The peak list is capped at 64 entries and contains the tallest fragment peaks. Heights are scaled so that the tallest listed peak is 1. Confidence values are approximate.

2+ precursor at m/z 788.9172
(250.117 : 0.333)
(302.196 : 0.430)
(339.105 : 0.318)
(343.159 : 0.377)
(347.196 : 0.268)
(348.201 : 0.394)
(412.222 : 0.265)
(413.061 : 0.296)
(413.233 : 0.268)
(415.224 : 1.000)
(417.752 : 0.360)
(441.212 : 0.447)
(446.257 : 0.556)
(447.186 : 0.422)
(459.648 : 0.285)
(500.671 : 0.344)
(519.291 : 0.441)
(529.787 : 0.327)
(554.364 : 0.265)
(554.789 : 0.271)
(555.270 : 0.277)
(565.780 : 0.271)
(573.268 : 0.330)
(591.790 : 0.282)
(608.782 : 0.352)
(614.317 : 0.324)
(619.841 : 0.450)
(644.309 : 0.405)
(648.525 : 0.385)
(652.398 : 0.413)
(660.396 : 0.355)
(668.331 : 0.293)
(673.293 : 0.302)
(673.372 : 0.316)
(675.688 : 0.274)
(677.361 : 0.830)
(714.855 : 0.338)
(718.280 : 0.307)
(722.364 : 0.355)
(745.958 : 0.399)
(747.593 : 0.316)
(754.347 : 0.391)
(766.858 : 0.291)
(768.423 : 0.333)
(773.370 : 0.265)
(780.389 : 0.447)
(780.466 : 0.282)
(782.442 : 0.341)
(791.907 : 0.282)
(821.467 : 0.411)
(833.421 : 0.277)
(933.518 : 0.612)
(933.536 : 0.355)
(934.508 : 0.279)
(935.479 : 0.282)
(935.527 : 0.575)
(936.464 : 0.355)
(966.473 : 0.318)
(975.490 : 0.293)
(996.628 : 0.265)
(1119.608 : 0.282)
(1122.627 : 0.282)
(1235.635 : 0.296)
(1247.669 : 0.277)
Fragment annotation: 446.257 is y4, 933.536 is y8, 1119.608 is y9 +W, 1247.669 is y10 +Q, 644.309 is b5, 773.370 is b6-H2O
Suggested sequence: ASK[Carbamyl]QWFINIADIK (40%); else anything else (60%)
Observed mass: 1575.820 Da

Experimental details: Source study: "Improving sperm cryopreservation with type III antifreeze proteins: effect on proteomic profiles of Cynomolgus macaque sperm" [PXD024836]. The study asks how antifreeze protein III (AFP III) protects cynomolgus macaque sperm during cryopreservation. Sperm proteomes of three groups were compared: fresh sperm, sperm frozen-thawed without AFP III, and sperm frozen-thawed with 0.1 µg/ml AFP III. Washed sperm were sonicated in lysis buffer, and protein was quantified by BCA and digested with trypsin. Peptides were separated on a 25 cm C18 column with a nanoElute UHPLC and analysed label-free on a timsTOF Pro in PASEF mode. Experimental condition: organism: Macaca fascicularis; material: sperm. The peptides result from digestion with trypsin. Tandem mass spectra were obtained on timsTOF Pro.